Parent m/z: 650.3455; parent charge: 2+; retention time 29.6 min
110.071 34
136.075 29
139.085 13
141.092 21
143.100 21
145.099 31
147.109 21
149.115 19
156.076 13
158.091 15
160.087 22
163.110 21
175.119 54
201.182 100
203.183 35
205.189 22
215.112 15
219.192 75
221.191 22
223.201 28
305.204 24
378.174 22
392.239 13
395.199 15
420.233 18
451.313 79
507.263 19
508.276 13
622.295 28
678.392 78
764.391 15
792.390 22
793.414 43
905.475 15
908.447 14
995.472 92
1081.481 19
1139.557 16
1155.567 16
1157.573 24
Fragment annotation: 136.075 = imm Y | 158.091 = y1-NH3 | 175.119 = y1 | 215.112 = y2-NH3 | 378.174 = y3-NH3 | 392.239 = b1 | 395.199 = y3 | 507.263 = b2 | 508.276 = y4 | 622.295 = b3 | 678.392 = y6 | 792.390 = b5 | 793.414 = y7 | 905.475 = b6 | 908.447 = y8
Proposed peptide: [iTRAQ8plex]-SDDGIIYGR 0.99
Mods: an iTRAQ 8-plex tag on the N-terminus
Calculated monoisotopic mass: 1298.6773 Da
Matched intensity: 33%
Cleavages seen: 6 of 8
Protein: Nose resistant-to-fluoxetine protein N-terminal domain-containing protein (C7M84_015154, A0A3R7NU51)
Residues: 23-31
Measured neutral mass: 1298.676 Da
Residues the ladder does not order: G4-I5, Y7-G8

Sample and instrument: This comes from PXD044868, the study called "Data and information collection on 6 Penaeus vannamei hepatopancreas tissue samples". The sample comes from Penaeus vannamei. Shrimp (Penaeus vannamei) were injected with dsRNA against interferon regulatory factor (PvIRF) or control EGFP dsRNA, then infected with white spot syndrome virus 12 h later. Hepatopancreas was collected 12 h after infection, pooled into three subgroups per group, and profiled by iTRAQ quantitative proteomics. Experimental condition: material: hepatopancreas; treatment: white spot syndrome virus infection; time: 12 h post infection. The digestion used trypsin. Analysis was carried out on Q Exactive HF.